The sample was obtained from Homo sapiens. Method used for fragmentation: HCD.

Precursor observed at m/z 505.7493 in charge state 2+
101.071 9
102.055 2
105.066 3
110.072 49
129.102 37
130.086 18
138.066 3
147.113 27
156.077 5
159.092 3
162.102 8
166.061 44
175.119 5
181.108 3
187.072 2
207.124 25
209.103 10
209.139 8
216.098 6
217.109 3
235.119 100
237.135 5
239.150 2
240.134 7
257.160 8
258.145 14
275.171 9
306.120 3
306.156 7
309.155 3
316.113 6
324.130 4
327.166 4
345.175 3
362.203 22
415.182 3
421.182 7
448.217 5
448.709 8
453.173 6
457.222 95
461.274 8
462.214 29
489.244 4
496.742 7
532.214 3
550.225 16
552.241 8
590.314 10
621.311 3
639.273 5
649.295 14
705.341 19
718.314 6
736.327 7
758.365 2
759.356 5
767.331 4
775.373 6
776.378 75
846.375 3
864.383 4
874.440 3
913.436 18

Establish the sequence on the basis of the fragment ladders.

The precursor, m/z 505.7493 with charge state 2+, has neutral mass 1009.484 Da.

The y series is read from the C-terminus and starts from water plus a proton (19.018):
y1 147.113: +128.095 = K
y2 275.171: +128.058 = Q
y3 362.203: +87.032 = S
y4 461.274: +99.071 = V
y5 590.314: +129.040 = E
y6 705.341: +115.027 = a gap consistent with D
y7 776.378: +71.037 = A
y8 913.436: +137.058 = H
Gap between the last y ion and the whole peptide (MH+): 97.06 = P

b ions in order from the N-terminus, measured from a proton (1.007):
b2 235.119: +234.112 = a gap that may be A + Y, or F + S, or H + P (this step gives no order)
b3 306.156: +71.037 = A
b4 421.182: +115.026 = a gap consistent with D
b5 550.225: +129.043 = E
b6 649.295: +99.070 = V
b7 736.327: +87.032 = S
b8 864.383: +128.056 = Q
Last b ion to MH+ minus water: 128.10 = K

Together the steps give PHA<gap 115.026>EVSQK, with each open stretch written as its mass.

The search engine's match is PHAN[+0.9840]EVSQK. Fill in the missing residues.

Gap 115.026 -> N[+0.9840] (115.027)
Whole peptide: calculated 1009.483 Da, measured 1009.484.

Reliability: 99%
Peak annotations: 101.071 -> immonium Q, 102.055 -> immonium E, 110.072 -> immonium H, 129.102 -> y1-H2O, 130.086 -> y1-NH3, 147.113 -> y1, 181.108 -> internal HA-CO, 187.072 -> internal AN[+0.9840], 207.124 -> a2, 209.103 -> internal HA, 216.098 -> internal SQ, 217.109 -> b2-H2O, 235.119 -> b2, 257.160 -> y2-H2O, 258.145 -> y2-NH3, 275.171 -> y2, 306.156 -> b3, 316.113 -> internal AN[+0.9840]E, 324.130 -> internal HAN[+0.9840], 345.175 -> y3-NH3, 362.203 -> y3, 415.182 -> internal AN[+0.9840]EV, 421.182 -> b4, 448.217 -> y8-H2O++, 448.709 -> y8-NH3++, 453.173 -> internal HAN[+0.9840]E, 457.222 -> y8++, 461.274 -> y4, 496.742 -> precursor-H2O++, 532.214 -> b5-H2O, 550.225 -> b5, 590.314 -> y5, 649.295 -> b6, 705.341 -> y6, 718.314 -> b7-H2O, 736.327 -> b7, 758.365 -> y7-H2O, 759.356 -> y7-NH3, 776.378 -> y7, 846.375 -> b8-H2O, 864.383 -> b8, 913.436 -> y8